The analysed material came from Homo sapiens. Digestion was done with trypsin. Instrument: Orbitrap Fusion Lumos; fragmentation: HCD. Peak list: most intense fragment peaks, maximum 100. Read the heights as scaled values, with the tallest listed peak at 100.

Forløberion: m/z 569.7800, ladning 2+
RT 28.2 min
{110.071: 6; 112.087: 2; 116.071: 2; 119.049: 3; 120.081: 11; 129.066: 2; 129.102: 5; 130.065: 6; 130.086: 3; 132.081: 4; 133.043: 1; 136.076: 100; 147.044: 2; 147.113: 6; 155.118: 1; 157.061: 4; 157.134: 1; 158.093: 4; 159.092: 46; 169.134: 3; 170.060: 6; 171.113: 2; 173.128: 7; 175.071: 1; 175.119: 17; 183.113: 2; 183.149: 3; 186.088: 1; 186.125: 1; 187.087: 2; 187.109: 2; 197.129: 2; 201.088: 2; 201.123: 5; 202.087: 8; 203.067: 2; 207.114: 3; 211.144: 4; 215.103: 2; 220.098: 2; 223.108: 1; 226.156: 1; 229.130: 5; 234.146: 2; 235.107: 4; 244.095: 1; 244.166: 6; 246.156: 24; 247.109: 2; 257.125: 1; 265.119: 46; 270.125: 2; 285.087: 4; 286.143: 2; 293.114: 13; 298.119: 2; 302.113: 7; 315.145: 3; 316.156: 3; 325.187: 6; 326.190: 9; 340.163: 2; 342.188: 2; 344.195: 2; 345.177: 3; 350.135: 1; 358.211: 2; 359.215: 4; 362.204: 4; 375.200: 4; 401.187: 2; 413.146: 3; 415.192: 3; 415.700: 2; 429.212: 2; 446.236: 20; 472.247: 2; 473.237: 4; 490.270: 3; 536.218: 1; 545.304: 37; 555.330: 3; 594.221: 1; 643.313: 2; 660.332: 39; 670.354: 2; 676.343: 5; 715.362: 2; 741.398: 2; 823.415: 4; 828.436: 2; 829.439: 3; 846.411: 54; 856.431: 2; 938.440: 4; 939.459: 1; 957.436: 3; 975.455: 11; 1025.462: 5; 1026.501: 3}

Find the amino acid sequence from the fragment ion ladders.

Neutral precursor mass: 1137.545 Da, from m/z 569.7800 at charge 2+.

y series, read from the C-terminus, starting from water plus a proton (19.018):
y1 147.113: +128.095 = K
y2 234.146: +87.033 = S
y3 362.204: +128.058 = Q
y4 490.270: +128.066 = Q
y5 676.343: +186.073 = W
y6 823.415: +147.072 = F
y7 938.440: +115.025 = D
y8 1025.462: +87.022 = S
Delta mass, final y ion to intact peptide (MH+): 113.09 = L/I

b ions in order from the N-terminus, measured from a proton (1.007):
b2 201.123: +200.116 = a gap, perhaps L/I + S, or T + V
b3 316.156: +115.033 = D

Match: LSDFWQQSK, calculated mass 1137.545 Da. These steps cannot tell L from I.

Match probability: 99%
Peak assignments:
- 147.11: y1 +K
- 234.15: y2 +S
- 362.20: y3 +Q
- 490.27: y4 +Q
- 676.34: y5 +W
- 823.42: y6 +F
- 938.44: y7 +D
- 1025.46: y8 +S
- 201.12: b2 +LS
- 316.16: b3 +D
- 129.10: y1-H2O
- 130.09: y1-NH3
- 344.20: y3-H2O
- 345.18: y3-NH3
- 472.25: y4-H2O
- 473.24: y4-NH3
- 183.11: b2-H2O
- 173.13: a2
- 120.08: imm F
- 159.09: imm W
Another precursor seems to contribute: YEWDVAEAR [z=2] - y1 175.12, y2 246.16, b2 293.11, y3 375.20, y4 446.24, y5 545.30, b4 594.22, y6 660.33, y7 846.41, y8 975.46